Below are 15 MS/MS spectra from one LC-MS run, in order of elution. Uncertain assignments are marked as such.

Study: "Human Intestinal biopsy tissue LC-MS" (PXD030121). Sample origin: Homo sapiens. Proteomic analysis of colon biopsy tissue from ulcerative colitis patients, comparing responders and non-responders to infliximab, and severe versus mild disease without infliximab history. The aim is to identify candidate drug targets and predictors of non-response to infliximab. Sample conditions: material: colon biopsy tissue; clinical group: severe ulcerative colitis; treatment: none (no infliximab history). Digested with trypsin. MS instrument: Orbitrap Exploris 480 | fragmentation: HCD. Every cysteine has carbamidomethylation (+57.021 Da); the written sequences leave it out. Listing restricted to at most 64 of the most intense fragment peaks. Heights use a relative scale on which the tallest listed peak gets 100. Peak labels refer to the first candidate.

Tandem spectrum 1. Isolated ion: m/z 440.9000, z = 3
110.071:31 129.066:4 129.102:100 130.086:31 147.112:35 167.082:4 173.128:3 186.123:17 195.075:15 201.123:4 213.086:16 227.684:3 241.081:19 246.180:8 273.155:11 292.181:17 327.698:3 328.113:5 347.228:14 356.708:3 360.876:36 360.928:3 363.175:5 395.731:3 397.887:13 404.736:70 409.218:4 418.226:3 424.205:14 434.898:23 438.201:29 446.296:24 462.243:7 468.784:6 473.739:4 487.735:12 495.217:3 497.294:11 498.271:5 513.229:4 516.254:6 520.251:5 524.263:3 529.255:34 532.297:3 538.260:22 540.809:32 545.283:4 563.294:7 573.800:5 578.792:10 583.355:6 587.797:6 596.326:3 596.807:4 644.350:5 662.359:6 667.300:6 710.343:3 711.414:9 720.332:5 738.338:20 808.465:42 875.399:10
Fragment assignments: {"147.112": "y1+ +K", "246.180": "y2+ +V", "347.228": "y3+ +T", "446.296": "y4+ +V", "583.355": "y5+ +H", "292.181": "y5++", "327.698": "y6++ +A", "711.414": "y7+ +G", "808.465": "y8+ +P", "404.736": "y8++", "468.784": "y9++ +K", "497.294": "y10++ +G", "540.809": "y11++ +S", "360.876": "y11+++", "596.326": "y12++ +E(-h2o)", "397.887": "y12+++", "241.081": "b2+ +EE(-h2o)", "328.113": "b3+ +S", "513.229": "b5+ +GK", "667.300": "b7+ +PG", "738.338": "b8+ +A", "875.399": "b9+ +H", "438.201": "b9++", "487.735": "b10++ +V", "538.260": "b11++ +T", "587.797": "b12++ +V", "129.102": "y1-H2O+", "130.086": "y1-NH3+", "395.731": "y8-H2O++", "532.297": "y11-NH3++", "495.217": "b5-H2O+", "720.332": "b8-H2O+", "529.255": "b11-H2O++", "578.792": "b12-H2O++", "213.086": "a2+", "710.343": "a8+", "434.898": "precursor-H2O+++", "129.066": "internal-GA", "173.128": "internal-VT-CO", "186.123": "internal-GK", "201.123": "internal-VT", "273.155": "internal-SGK", "363.175": "internal-PGAH", "409.218": "internal-AHVT", "462.243": "internal-PGAHV", "563.294": "internal-PGAHVT", "110.071": "imm(H)"}
Top hit: EE(-h2o)SGKPGAHVTVK (confidence 75%); E(-h2o)ESGKPGAHVTVK (confidence 10%)

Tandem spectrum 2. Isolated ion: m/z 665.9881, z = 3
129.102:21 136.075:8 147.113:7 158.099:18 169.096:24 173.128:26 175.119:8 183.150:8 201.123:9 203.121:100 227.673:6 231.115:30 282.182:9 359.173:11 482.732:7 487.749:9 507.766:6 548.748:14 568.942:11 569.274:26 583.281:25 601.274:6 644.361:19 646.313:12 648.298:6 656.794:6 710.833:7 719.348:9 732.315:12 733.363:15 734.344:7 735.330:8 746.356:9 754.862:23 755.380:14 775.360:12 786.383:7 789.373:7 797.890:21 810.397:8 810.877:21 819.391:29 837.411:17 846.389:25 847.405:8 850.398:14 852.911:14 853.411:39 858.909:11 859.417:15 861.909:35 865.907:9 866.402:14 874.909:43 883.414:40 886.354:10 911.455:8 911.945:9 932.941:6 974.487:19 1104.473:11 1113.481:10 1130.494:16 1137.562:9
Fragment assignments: {"175.119": "y1+ +R", "646.313": "y5+", "775.360": "y6+ +E", "846.389": "y7+ +A", "974.487": "y8+ +K", "487.749": "y8++", "1137.562": "y9+ +Y", "569.274": "y9++", "719.348": "y11++ +EK(carb)", "754.862": "y12++ +A", "819.391": "y13++ +E", "883.414": "y14++ +Q", "932.941": "y15++ +V", "231.115": "b2+ +MV", "359.173": "b3+ +Q", "847.405": "b14++", "710.833": "y11-NH3++", "746.356": "y12-NH3++", "810.397": "y13-H2O++", "810.877": "y13-NH3++", "874.909": "y14-NH3++", "203.121": "a2+", "136.075": "imm(Y)"}
Top hit: MVQEAEK(carb)YKAEDEVQR (confidence 85%)

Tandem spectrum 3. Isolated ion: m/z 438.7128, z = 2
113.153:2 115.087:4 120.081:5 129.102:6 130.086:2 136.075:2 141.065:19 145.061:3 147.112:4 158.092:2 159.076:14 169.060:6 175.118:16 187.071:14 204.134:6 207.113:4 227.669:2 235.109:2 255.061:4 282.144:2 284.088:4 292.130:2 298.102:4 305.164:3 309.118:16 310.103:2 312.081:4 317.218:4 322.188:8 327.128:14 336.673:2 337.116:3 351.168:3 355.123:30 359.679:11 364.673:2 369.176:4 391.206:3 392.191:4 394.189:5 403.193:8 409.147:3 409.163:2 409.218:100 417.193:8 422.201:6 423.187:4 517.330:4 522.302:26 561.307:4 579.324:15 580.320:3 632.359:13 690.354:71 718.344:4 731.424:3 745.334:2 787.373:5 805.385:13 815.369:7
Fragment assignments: {"175.118": "y1+ +R", "322.188": "y2+ +F", "409.218": "y3+ +S", "522.302": "y4+ +I", "579.324": "y5+ +G", "690.354": "y6+ +E(-h2o)", "805.385": "y7+ +D", "403.193": "y7++", "187.071": "b2+ +AD", "298.102": "b3+ +E(-h2o)", "355.123": "b4+ +G", "158.092": "y1-NH3+", "391.206": "y3-H2O+", "392.191": "y3-NH3+", "561.307": "y5-H2O+", "336.673": "y6-H2O++", "787.373": "y7-H2O+", "394.189": "y7-H2O++", "169.060": "b2-H2O+", "337.116": "b4-H2O+", "159.076": "a2+", "327.128": "a4+", "207.113": "internal-SF-CO", "235.109": "internal-SF", "282.144": "internal-E(-h2o)GI", "284.088": "internal-DE(-h2o)G", "369.176": "internal-E(-h2o)GIS", "120.081": "imm(F)"}
Top hit: ADE(-h2o)GISFR (confidence 90%)

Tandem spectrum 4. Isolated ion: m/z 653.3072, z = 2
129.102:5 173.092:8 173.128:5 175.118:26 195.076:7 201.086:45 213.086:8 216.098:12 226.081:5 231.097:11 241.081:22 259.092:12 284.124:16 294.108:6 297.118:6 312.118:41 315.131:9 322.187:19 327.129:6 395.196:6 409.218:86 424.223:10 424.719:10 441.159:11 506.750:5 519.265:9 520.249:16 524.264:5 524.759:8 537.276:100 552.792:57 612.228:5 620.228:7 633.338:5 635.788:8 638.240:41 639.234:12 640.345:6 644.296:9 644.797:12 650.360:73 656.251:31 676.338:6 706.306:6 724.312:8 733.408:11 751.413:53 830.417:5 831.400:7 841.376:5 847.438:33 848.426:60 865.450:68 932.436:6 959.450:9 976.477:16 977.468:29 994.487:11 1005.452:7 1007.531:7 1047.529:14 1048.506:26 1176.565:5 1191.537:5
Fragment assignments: none
Top hit: unknown

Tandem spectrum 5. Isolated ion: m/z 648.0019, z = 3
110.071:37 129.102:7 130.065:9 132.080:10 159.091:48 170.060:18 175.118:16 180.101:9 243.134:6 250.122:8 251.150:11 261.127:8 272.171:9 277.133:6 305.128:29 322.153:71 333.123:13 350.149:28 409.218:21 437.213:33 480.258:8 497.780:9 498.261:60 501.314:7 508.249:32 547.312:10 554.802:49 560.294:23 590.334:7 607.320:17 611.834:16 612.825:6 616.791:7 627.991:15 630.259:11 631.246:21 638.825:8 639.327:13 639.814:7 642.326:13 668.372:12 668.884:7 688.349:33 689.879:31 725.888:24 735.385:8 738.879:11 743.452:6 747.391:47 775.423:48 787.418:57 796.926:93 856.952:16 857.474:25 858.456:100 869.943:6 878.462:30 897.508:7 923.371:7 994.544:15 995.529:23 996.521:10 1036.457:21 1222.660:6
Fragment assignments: {"175.118": "y1+ +R", "272.171": "y2+ +P", "501.314": "y4+ +TK", "743.452": "y6+ +AK(carb)", "994.544": "y8+ +HN", "497.780": "y8++", "547.312": "y9++ +V", "1222.660": "y10+ +E", "611.834": "y10++", "689.879": "y12++ +GV", "747.391": "y13++ +D", "796.926": "y14++ +V", "878.462": "y15++ +Y", "350.149": "b2+ +WY", "738.879": "y13-NH3++", "869.943": "y15-NH3++", "322.153": "a2+", "642.326": "precursor-NH3+++", "110.071": "imm(H)", "159.091": "imm(W)"}
Top hit: WYVDGVEVHNAK(carb)TKPR (confidence 80%)

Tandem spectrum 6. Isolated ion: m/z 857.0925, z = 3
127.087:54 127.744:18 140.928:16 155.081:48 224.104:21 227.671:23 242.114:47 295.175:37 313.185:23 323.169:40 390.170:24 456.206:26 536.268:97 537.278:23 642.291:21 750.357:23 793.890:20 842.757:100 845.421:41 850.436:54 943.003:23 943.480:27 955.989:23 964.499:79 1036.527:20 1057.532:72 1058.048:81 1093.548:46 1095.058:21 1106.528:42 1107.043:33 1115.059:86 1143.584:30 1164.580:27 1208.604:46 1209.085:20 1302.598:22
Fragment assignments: {"536.268": "y4+", "1302.598": "y11+", "793.890": "y13++ +QR", "850.436": "y14++ +I", "964.499": "y16++ +GK(carb)", "1057.532": "y17++ +W", "1115.059": "y18++ +D", "1164.580": "y19++ +V", "155.081": "b2+ +GP", "242.114": "b3+ +S", "456.206": "b5+ +VD", "642.291": "b6+ +W", "955.989": "y16-NH3++", "1106.528": "y18-NH3++", "224.104": "b3-H2O+", "323.169": "b4-H2O+", "1093.548": "b10-H2O+", "127.087": "a2+"}
Top hit: GPSVDWGK(carb)IQRPPEDSIQPYEK (confidence 40%)

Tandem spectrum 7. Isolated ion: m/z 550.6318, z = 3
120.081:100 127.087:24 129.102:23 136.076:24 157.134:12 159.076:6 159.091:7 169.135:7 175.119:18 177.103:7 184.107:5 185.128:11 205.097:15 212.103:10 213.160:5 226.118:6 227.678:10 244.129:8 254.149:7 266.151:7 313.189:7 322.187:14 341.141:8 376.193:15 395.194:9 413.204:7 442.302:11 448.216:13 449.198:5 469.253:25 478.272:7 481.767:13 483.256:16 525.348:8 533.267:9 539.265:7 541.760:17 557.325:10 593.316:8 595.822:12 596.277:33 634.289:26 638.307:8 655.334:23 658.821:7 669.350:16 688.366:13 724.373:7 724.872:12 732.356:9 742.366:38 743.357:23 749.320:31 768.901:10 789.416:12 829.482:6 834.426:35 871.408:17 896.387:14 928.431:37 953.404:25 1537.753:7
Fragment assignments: {"175.119": "y1+ +R", "478.272": "y4+ +FVG", "638.307": "y5+ +C", "834.426": "y7+ +PV", "481.767": "y8++ +K", "595.822": "y10++ +ID", "669.350": "y11++ +F", "768.901": "y13++ +AQ", "185.128": "b2+ +LA", "313.189": "b3+ +Q", "688.366": "b6+ +FID", "724.373": "y12-H2O++", "724.872": "y12-NH3++", "157.134": "a2+", "120.081": "imm(F)"}
Top hit: LAQFIDKPVCFVGR (confidence 99%)

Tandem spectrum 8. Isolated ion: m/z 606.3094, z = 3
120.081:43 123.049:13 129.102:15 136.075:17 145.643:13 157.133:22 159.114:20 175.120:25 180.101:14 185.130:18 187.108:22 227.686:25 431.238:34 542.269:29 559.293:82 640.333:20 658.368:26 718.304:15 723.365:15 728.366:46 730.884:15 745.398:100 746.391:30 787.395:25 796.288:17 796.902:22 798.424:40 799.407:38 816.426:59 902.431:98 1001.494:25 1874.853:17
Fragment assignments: {"175.120": "y1+ +R", "431.238": "y3+ +QQ", "559.293": "y4+ +Q", "658.368": "y5+ +V", "745.398": "y6+ +S", "816.426": "y7+ +A", "185.130": "b2+ +IA", "640.333": "b7+", "787.395": "b8+ +F", "902.431": "b9+ +D", "1001.494": "b10+ +V", "542.269": "y4-NH3+", "728.366": "y6-NH3+", "798.424": "y7-H2O+", "799.407": "y7-NH3+", "723.365": "y13-NH3++", "157.133": "a2+", "159.114": "internal-SV-CO", "187.108": "internal-SV", "120.081": "imm(F)"}
Top hit: IAT(-h2o)SLDGFDVASVQQQR (confidence 30%); IATSLD(-h2o)GFDVASVQQQR (confidence 30%); IATS(-h2o)LDGFDVASVQQQR (confidence 20%); IATSLDGFD(-h2o)VASVQQQR (confidence 5%)

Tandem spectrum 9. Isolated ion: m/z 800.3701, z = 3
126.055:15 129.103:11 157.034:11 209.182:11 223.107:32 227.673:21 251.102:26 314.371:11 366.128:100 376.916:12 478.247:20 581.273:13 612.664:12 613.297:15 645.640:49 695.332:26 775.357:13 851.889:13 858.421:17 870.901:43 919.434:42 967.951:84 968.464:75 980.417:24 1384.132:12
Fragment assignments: {"858.421": "y7+", "478.247": "y8++ +P", "870.901": "y15++", "919.434": "y16++ +P", "967.951": "y17++ +P", "251.102": "b2+ +SY", "366.128": "b3+ +D", "129.103": "y1-H2O+", "223.107": "a2+"}
Top hit: SYDVPPPPMEPD(-h2o)HPFYSNISK (confidence 25%); SYDVPPPPME(-h2o)PDHPFYSNISK (confidence 15%)

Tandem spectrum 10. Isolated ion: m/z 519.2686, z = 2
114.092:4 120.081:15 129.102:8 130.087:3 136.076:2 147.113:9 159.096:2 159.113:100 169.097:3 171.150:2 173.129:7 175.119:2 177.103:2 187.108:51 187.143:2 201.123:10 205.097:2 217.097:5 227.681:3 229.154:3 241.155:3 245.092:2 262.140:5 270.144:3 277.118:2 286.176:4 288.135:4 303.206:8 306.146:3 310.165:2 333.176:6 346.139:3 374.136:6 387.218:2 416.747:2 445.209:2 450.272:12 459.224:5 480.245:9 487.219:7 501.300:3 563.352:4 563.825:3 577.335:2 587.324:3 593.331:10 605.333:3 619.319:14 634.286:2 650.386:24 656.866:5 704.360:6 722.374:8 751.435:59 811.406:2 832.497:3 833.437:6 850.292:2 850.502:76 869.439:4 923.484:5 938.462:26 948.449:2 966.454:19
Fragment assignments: {"147.113": "y1+ +K", "262.140": "y2+ +D", "333.176": "y3+ +A", "480.245": "y4+ +F", "593.331": "y5+ +L", "722.374": "y6+ +E", "869.439": "y7+ +F", "938.462": "y8+ +S(-h2o)", "169.097": "b2+ +VS(-h2o)", "445.209": "b4+ +FE", "129.102": "y1-H2O+", "130.087": "y1-NH3+", "704.360": "y6-H2O+", "120.081": "imm(F)"}
Top hit: VS(-h2o)FELFADK (confidence 85%)

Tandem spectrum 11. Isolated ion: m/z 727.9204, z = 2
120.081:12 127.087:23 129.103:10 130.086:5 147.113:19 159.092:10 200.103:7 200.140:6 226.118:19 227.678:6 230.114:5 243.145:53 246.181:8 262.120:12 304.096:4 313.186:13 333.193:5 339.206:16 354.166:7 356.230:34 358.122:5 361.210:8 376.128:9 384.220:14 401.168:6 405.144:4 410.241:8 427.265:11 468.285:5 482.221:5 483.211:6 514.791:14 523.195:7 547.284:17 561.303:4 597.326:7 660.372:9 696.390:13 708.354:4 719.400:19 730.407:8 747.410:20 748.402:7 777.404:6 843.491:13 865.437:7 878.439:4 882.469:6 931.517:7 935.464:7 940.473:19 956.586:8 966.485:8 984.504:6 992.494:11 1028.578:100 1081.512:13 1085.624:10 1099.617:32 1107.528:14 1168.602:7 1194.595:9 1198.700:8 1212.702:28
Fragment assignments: {"147.113": "y1+ +K", "333.193": "y2+ +W", "561.303": "y4+ +EV", "660.372": "y5+ +V", "931.517": "y8+ +GTI", "1028.578": "y9+ +P", "514.791": "y9++", "1099.617": "y10+ +A", "1212.702": "y11+ +L", "243.145": "b2+ +AK(carb)", "356.230": "b3+ +L", "427.265": "b4+ +A", "129.103": "y1-H2O+", "130.086": "y1-NH3+", "226.118": "b2-NH3+", "339.206": "b3-NH3+", "410.241": "b4-NH3+", "468.285": "internal-PGTIV", "597.326": "internal-PGTIVE", "159.092": "imm(W)"}
Top hit: AK(carb)LAPGTIVEVWK (confidence 85%)

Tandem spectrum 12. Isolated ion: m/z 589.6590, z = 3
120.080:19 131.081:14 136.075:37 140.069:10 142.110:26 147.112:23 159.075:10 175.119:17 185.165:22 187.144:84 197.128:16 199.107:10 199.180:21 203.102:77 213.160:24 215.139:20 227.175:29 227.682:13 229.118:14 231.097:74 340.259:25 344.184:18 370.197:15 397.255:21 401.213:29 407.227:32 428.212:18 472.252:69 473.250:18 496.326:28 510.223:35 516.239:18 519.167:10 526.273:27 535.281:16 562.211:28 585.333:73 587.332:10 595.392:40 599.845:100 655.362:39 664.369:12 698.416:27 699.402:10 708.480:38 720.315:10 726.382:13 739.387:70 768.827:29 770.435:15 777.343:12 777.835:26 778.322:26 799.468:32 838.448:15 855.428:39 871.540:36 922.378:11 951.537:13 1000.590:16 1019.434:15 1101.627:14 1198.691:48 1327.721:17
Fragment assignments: {"175.119": "y1+ +R", "401.213": "y3+ +PE", "472.252": "y4+ +A", "585.333": "y5+ +L", "698.416": "y6+ +L", "799.468": "y7+ +T", "516.239": "b4+", "726.382": "b6+ +PL", "855.428": "b7+ +E", "428.212": "b7++", "535.281": "b9++ +IT", "526.273": "b9-H2O++", "344.184": "internal-EIT"}
Top hit: K(carb)QSEPLEITLLAPER (confidence 80%)

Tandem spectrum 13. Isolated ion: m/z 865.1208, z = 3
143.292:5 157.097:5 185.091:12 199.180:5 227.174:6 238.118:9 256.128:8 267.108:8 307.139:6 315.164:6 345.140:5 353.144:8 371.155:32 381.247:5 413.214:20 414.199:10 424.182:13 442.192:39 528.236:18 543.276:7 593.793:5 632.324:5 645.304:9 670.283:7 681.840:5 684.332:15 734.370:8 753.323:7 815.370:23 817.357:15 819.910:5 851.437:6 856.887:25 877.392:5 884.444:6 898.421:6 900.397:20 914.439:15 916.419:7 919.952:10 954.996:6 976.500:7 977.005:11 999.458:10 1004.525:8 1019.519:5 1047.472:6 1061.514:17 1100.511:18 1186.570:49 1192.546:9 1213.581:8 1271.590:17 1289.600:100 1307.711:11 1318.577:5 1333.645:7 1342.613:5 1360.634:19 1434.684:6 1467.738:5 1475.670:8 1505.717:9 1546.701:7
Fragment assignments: {"632.324": "y6+", "1307.711": "y12+", "1467.738": "y13+ +C", "734.370": "y13++", "819.910": "y14++ +K(carb)", "884.444": "y15++ +E", "919.952": "y16++ +A", "976.500": "y17++ +L", "543.276": "b6+", "977.005": "y17++ M+1"}
Top hit: VSGGLEVLAEK(carb)CPNLTHLNLSGNK (confidence 40%)

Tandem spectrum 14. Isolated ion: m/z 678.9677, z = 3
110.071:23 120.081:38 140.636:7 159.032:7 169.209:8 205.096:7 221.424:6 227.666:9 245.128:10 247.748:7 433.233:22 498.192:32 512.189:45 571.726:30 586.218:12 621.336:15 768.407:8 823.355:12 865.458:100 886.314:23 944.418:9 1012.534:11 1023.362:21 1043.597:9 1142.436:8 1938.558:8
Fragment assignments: {"621.336": "y5+", "768.407": "y6+ +F", "865.458": "y7+ +P", "433.233": "y7++", "1012.534": "y8+ +F", "823.355": "y14++", "944.418": "y17++ +GNA", "205.096": "b2+ +FG", "886.314": "b9+", "1023.362": "b10+ +H", "512.189": "b10++", "245.128": "internal-FP", "110.071": "imm(H)", "120.081": "imm(F)"}
Top hit: FGNADGAACHFPFIFEGR and a sodium ion in place of a proton (+21.982 Da), position not fixed by the fragments (confidence 40%)

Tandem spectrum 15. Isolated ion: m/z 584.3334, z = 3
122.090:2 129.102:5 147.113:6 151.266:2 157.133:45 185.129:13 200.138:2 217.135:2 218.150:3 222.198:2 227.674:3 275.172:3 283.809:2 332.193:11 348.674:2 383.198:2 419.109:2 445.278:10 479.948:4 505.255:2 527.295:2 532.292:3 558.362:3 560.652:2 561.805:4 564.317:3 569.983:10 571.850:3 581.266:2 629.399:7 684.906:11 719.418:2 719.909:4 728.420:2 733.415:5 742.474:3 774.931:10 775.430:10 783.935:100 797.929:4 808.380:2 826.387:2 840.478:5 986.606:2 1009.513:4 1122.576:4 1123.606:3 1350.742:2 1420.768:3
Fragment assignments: {"147.113": "y1+ +K", "218.150": "y2+ +A", "275.172": "y3+ +G", "332.193": "y4+ +G", "445.278": "y5+ +L", "558.362": "y6+ +I", "629.399": "y7+ +A", "986.606": "y10+ +PFL", "571.850": "y11++ +R", "684.906": "y13++ +PE", "719.418": "y14++ +S(-h2o)", "479.948": "y14+++", "783.935": "y15++ +E", "840.478": "y16++ +L", "560.652": "y16+++", "185.129": "b2+ +AL", "383.198": "b4+ +ES(-h2o)", "1009.513": "b9+", "505.255": "b9++", "561.805": "b10++ +L", "129.102": "y1-H2O+", "200.138": "y2-H2O+", "774.931": "y15-H2O++", "775.430": "y15-NH3++", "157.133": "a2+"}
Top hit: ALES(-h2o)PERPFLAILGGAK (confidence 45%); ALE(-h2o)SPERPFLAILGGAK (confidence 45%)